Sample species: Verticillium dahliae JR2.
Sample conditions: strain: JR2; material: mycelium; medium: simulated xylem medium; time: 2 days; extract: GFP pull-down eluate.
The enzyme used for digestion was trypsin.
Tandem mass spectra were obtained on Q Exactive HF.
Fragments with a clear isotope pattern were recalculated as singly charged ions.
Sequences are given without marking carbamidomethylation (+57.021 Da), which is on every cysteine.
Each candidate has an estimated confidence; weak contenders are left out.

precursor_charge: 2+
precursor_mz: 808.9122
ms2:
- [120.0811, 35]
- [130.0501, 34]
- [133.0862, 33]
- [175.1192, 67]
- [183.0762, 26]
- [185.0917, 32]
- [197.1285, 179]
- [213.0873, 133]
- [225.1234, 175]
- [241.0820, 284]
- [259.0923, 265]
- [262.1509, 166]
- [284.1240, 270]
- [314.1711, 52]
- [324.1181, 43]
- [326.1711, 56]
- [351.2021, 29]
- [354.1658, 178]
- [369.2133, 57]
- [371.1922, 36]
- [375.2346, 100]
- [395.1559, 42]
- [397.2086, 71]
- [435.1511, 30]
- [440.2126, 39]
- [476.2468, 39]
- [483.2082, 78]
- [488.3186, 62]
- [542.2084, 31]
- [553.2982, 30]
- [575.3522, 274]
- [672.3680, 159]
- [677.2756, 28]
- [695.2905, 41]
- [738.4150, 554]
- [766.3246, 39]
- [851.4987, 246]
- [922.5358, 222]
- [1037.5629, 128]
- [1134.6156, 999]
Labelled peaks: 175.1192: y1+ +R, 262.1509: y2+ +S, 375.2346: y3+ +I, 488.3186: y4+ +L, 575.3522: y5+ +S, 738.4150: y6+ +Y, 851.4987: y7+ +L, 922.5358: y8+ +A, 1037.5629: y9+ +D, 1134.6156: y10+ +P, 225.1234: b2+ +(pyro)-QL, 354.1658: b3+ +E, 483.2082: b4+ +E, 695.2905: b6+ +PD, 766.3246: b7+ +A, 677.2756: b6-H2O+, 197.1285: a2+, 326.1711: a3+, 185.0917: int(PD-CO), 213.0873: int(PD), 241.0820: int(EE-H2O), 259.0923: int(EE), 284.1240: int(PDA), 397.2086: int(PDAL)
Hits:
1) (pyro)-QLEEPDALYSLISR [near certain]
Elemental formula: C72H113N17O25
Calculated mass: 1615.8094 Da
Mass error: +0.3 ppm
Matched intensity: 87%
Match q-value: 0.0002